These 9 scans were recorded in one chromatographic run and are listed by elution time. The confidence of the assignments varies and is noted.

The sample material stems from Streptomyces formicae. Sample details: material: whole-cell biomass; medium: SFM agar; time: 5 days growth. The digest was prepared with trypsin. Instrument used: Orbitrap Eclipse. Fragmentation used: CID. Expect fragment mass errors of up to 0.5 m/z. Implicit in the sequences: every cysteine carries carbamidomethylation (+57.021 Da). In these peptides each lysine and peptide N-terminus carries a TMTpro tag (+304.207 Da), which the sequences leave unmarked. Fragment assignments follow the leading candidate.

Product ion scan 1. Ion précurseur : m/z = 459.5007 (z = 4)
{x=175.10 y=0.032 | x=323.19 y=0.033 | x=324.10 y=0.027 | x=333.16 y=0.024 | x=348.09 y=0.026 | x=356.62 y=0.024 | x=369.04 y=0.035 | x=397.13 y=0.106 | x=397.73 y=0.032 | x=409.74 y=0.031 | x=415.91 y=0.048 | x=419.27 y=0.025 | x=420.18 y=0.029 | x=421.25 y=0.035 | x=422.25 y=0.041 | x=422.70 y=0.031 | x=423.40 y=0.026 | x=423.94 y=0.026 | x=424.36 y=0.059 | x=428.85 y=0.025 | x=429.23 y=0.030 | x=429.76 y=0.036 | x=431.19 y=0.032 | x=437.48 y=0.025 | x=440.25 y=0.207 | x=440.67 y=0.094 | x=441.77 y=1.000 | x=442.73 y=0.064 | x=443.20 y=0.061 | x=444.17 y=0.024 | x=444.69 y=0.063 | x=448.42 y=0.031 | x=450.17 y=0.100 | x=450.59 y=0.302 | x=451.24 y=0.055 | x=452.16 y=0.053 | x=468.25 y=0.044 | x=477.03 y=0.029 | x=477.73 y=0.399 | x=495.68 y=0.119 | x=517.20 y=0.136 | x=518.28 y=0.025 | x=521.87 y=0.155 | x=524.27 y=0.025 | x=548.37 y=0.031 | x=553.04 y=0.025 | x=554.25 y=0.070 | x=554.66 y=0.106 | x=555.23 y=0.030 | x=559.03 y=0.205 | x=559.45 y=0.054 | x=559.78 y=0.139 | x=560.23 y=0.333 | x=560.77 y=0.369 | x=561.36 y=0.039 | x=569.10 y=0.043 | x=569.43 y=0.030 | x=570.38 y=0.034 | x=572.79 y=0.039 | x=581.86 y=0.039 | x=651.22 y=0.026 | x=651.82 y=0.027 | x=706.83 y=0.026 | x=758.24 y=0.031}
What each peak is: no assignments
Best hit: unassigned

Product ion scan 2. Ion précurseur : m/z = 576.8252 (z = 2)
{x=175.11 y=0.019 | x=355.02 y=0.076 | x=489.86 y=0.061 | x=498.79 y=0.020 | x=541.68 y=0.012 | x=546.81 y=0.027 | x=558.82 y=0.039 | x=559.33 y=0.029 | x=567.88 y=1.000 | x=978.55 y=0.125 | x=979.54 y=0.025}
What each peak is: no assignments
Best hit: unassigned

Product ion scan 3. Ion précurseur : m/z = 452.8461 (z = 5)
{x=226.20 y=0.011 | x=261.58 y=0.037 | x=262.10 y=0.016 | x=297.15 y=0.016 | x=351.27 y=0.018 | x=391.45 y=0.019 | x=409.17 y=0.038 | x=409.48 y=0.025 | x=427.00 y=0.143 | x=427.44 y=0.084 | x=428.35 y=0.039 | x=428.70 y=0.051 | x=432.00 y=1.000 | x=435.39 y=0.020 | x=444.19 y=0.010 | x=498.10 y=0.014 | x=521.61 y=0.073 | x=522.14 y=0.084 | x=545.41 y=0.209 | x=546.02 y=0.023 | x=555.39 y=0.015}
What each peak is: no assignments
Best hit: not identified

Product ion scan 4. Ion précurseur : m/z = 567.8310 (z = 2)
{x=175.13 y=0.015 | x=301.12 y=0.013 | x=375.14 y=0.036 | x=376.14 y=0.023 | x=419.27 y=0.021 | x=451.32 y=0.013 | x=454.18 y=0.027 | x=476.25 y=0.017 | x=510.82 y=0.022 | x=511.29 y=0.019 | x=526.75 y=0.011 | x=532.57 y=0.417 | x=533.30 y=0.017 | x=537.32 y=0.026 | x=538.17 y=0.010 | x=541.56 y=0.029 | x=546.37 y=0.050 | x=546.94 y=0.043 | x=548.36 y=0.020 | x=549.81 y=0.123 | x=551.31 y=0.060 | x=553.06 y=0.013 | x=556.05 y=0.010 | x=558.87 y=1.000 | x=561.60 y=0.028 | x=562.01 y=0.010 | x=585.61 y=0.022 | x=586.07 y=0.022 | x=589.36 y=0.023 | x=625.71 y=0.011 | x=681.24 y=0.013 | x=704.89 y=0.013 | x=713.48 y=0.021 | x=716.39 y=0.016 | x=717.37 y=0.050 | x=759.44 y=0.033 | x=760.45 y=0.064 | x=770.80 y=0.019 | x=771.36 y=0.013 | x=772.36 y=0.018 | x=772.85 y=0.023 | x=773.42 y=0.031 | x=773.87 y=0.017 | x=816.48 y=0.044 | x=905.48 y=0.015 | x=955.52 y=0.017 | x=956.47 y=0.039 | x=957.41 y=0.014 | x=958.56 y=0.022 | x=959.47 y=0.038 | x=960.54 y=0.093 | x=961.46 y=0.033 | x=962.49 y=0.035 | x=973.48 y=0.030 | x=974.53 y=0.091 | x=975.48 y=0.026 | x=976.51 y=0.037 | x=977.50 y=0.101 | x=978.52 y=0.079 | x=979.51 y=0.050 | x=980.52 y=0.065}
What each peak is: no assignments
Best hit: unidentified

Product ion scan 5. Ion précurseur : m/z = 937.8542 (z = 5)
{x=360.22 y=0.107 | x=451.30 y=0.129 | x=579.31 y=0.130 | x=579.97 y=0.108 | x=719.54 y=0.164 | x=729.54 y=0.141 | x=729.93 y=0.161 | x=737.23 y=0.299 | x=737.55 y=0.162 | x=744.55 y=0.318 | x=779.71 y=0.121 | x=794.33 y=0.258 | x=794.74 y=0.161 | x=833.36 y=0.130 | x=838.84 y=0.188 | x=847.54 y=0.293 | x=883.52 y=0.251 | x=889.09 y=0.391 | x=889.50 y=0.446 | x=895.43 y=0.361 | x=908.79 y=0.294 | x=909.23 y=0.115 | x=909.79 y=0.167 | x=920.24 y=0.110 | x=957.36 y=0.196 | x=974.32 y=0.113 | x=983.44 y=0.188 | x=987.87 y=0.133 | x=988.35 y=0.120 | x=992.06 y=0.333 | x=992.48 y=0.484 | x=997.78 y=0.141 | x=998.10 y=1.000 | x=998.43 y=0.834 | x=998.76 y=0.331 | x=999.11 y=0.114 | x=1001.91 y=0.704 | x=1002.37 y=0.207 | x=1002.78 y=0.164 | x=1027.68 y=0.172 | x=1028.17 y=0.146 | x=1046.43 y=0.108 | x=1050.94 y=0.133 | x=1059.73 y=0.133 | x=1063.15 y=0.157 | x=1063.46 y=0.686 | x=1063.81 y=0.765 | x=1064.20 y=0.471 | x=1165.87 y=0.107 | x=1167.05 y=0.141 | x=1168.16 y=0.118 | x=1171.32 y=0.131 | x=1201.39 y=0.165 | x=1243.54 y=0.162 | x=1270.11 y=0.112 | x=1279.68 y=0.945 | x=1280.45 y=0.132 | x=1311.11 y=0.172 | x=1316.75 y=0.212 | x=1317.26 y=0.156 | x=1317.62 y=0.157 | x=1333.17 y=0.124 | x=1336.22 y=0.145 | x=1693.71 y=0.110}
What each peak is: y1 +K = 451.30, y2 +Q = 579.31, y4 +GT = 737.23, y13 = 1693.71, y13(2+) = 847.54, y20(3+) = 895.43, y21(3+) +W = 957.36, b10(2+) = 729.93, b11(2+) +E = 794.33, b14(2+) +GGD = 908.79, b15(2+) +W = 1001.91, b18(2+) +PCA = 1165.87, b19(2+) +A = 1201.39, b22(3+) +GTK = 998.10, b30(3+) = 1279.68, b31(3+) +L = 1317.26, b32(3+) +G = 1336.22, b24(3+) or y14(2+) = 1063.46
Best hit: HYTCYGAGDEEGGDWPCAAGTKPVPSQDGYLGTQK [90%]
Monoisotopic mass: 4684.2420 Da

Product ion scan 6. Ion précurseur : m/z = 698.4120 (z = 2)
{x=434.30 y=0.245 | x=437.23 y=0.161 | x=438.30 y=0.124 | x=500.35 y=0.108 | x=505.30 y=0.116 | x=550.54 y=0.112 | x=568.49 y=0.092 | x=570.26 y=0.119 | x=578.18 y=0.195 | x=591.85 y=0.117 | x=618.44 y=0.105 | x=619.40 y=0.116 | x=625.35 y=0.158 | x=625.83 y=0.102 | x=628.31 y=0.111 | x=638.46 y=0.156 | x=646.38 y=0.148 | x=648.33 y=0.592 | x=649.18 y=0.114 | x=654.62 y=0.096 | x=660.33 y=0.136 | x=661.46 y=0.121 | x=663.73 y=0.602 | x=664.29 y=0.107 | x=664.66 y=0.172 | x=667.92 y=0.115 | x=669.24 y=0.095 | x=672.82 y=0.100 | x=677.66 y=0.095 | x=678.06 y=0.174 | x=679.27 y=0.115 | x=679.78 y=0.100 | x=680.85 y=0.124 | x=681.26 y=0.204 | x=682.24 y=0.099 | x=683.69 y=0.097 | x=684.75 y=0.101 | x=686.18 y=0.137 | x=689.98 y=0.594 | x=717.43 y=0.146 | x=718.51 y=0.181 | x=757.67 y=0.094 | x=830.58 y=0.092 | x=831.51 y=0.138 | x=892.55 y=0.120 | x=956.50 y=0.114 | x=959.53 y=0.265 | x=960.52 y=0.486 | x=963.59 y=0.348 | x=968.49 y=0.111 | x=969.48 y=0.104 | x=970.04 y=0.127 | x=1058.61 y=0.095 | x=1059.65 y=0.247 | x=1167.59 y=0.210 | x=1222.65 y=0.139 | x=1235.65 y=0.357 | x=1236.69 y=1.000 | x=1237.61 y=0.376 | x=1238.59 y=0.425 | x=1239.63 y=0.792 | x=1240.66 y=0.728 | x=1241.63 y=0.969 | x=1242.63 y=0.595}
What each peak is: y3 +VYR = 437.23, b1 +E = 434.30, b2 +A = 505.30, b3 +L = 618.44, b4 +V = 717.43, b5 +L = 830.58, b6 +E = 959.53, b7 +V = 1058.61
Best hit: EALVLEVYR [75%]

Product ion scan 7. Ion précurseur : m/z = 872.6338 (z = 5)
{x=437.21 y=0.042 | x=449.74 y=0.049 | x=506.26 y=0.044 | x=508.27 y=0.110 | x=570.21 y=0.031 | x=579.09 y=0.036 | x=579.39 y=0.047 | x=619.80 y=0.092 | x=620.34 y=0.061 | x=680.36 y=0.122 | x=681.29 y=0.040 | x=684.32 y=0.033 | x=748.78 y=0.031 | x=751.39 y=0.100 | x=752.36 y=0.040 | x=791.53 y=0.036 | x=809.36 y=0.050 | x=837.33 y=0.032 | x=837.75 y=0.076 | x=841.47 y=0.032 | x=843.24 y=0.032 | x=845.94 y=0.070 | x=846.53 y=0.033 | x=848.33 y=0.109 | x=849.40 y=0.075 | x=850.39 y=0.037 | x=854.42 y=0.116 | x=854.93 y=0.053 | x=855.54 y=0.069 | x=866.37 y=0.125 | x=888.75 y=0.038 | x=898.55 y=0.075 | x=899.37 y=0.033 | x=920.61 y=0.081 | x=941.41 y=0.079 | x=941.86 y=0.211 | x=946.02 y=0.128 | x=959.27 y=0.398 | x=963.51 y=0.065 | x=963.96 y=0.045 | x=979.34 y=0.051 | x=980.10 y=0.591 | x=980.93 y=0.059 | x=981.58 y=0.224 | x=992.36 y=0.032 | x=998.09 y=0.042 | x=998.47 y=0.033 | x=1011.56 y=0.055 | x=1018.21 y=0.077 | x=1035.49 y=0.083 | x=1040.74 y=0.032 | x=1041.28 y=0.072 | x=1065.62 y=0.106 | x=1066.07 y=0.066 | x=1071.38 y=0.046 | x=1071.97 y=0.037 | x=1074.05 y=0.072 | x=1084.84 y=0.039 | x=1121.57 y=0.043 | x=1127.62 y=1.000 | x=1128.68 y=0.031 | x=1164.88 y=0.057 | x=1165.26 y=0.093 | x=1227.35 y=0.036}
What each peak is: no assignments
Best hit: unassigned

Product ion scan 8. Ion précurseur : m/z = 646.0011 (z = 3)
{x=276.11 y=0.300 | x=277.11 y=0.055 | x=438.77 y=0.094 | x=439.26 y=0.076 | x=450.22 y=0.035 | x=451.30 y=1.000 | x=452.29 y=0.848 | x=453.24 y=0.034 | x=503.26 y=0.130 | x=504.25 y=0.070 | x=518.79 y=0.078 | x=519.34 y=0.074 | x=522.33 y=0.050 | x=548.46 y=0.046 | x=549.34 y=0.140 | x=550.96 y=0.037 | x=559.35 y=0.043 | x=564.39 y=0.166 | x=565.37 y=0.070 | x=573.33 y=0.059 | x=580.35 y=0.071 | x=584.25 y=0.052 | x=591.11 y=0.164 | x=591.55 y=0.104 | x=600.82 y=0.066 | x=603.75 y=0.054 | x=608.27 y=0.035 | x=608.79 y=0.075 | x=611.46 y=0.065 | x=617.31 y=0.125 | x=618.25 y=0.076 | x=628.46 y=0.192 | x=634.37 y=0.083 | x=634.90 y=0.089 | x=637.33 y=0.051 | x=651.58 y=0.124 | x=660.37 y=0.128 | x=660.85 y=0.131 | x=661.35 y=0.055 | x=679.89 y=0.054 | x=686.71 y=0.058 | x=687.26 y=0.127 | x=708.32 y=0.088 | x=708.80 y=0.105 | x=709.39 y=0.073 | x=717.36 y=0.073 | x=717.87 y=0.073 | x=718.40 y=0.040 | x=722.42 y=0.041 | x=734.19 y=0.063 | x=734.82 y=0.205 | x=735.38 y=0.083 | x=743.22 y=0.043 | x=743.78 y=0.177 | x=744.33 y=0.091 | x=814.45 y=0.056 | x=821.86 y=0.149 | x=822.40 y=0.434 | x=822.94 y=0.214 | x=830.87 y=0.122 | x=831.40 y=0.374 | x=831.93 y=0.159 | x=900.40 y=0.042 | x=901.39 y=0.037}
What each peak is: no assignments
Best hit: unassigned

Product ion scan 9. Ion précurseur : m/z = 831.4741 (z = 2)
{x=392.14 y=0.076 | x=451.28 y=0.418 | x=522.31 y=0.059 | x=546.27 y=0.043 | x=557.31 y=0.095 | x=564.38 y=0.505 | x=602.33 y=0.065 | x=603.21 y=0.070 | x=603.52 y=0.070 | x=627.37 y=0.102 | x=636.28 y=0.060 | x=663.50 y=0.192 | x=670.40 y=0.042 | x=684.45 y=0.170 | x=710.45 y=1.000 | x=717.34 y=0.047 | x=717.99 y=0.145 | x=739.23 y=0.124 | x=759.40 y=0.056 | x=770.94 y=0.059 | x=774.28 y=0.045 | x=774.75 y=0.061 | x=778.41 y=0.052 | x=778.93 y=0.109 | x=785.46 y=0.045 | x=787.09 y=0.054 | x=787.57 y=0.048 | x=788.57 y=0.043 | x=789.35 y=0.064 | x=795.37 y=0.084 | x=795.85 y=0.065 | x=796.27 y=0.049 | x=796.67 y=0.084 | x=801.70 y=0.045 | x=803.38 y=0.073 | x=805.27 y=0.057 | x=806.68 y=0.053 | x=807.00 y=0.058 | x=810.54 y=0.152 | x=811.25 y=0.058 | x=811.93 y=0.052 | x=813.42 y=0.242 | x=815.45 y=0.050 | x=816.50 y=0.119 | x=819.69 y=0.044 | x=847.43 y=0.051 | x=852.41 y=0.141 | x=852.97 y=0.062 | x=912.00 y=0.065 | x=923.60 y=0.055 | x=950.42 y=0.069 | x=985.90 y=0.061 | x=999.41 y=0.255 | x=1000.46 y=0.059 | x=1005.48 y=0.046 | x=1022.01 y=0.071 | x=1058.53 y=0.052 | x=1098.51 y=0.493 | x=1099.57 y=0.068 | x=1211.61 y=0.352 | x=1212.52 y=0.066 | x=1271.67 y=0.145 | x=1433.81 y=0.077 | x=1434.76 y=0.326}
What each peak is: no assignments
Best hit: unidentified